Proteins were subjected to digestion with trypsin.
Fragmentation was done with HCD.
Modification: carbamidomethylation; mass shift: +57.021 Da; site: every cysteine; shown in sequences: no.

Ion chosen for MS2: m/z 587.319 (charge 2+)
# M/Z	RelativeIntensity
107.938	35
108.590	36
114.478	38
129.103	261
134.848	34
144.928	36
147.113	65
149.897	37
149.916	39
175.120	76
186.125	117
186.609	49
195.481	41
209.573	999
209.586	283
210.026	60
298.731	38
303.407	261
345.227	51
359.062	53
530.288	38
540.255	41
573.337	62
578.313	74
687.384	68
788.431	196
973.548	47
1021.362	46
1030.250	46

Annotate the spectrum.
175.12	y1+ +R
345.23	y3+ +VA
573.34	y5+ +EV
687.38	y6+ +N
788.43	y7+ +T
973.55	y9+ +GK
578.31	parent-H2O++

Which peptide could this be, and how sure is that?
- EAGKTNEVVAR (0.99)